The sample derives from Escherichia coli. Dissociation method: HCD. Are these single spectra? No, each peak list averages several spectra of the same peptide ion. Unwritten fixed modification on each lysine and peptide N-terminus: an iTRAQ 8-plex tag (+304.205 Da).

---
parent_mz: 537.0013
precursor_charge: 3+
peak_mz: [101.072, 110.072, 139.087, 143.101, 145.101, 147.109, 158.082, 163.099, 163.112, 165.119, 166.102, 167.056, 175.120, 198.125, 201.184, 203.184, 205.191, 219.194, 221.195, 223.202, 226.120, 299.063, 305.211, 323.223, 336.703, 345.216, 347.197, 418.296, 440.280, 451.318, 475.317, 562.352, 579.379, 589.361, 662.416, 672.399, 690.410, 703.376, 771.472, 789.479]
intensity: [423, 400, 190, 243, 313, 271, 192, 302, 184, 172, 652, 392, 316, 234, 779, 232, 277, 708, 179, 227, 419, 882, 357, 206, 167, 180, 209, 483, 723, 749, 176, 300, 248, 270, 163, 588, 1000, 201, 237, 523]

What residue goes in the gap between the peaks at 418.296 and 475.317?
Difference 57.021, in line with glycine (G) (residue mass 57.021).

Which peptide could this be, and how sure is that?
1. LGGGTVLQQK, probability 99%

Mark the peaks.
  690.410 b5
  451.318 y1
  672.399 b5-H2O
  789.479 b6
  418.296 b1
  101.072 imm(Q)
  305.211 tag ion
  562.352 y2-NH3
  589.361 b4
  579.379 y2
  771.472 b6-H2O
  475.317 b2
  662.416 a5

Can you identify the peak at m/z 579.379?
The peak at m/z 579.379 belongs to y2, i.e. the last 2 residues (QK), charge 1+.

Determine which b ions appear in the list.
b1, b2, b4, b5 and b6.

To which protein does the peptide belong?
Penicillin-binding protein activator LpoA (lpoA, P45464), residues 469 to 478.

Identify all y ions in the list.
y1 and y2.